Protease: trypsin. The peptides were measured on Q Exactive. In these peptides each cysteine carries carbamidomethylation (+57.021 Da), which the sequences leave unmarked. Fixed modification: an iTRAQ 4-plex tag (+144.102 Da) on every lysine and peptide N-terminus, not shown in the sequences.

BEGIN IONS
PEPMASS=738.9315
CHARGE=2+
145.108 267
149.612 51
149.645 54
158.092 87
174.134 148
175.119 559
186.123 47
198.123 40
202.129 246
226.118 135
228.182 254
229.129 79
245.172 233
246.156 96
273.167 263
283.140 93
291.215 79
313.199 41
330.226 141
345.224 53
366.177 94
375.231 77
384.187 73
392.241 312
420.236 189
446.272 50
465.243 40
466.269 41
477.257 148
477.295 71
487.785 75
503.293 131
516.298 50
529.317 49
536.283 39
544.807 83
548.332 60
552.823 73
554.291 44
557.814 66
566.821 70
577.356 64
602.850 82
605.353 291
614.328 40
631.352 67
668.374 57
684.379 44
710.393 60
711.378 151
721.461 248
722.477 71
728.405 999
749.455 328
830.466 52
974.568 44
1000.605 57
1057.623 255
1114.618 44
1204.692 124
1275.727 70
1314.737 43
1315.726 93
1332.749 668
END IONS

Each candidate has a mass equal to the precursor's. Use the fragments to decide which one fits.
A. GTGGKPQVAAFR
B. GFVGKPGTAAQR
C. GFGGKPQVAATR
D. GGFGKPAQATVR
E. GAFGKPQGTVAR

Pick E, GAFGKPQGTVAR. Counting the matched b and y ions gives 3 for A, 3 for B, 3 for C, 6 for D and 22 for E.

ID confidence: 0.99
Fragment assignments:
ion	m/z
cleaved tag	145.108
y1-NH3	158.092
a1	174.134
y1	175.119
int(PQ-CO)	198.123
b1	202.129
int(PQ)	226.118
y2-NH3	229.129
a2	245.172
y2	246.156
b2	273.167
int(PQG)	283.140
int(GK)	330.226
y3	345.224
int(PQGT)	384.187
a3	392.241
b3	420.236
y4	446.272
b4	477.257
int(FGK)	477.295
b7 2+	487.785
y5	503.293
b8 2+	516.298
y9 2+	529.317
int(AFGK)	548.332
int(PQGTVA)	554.291
b9-H2O 2+	557.814
b9 2+	566.821
y10 2+	602.850
y6-NH3	614.328
y6	631.352
y7-H2O	710.393
y7-NH3	711.378
a5	721.461
y7	728.405
b5	749.455
b7	974.568
y8	1000.605
y9	1057.623
b9-H2O	1114.618
y10	1204.692
y11	1275.727